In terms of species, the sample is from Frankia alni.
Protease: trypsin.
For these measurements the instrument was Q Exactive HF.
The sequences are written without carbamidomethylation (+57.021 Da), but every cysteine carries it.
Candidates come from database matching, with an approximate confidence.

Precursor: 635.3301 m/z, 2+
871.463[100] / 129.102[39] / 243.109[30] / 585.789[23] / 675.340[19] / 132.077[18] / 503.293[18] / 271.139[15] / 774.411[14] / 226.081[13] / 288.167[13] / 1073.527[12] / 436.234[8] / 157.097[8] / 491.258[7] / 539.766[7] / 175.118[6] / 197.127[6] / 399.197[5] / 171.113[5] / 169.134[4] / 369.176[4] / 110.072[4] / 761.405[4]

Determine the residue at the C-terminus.
R = arginine.

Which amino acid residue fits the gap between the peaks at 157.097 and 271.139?
Between the peaks lies a gap of 114.042, matching asparagine (N), for which the residue mass is 114.043.

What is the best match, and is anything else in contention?
GVNQPVGDVATGR [0.99]

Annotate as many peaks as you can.
a2	129.102
b2	157.097
int. PV-28	169.134
int. VA	171.113
y1	175.118
int. PV	197.127
int. NQ	243.109
b3	271.139
int. PVGD	369.176
b4	399.197
y9^2+	436.234
y10-18^2+	491.258
y5	503.293
y7	675.340
y8	774.411
y9	871.463

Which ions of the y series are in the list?
y1, y5, y7, y8 and y9.

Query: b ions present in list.
b2, b3 and b4.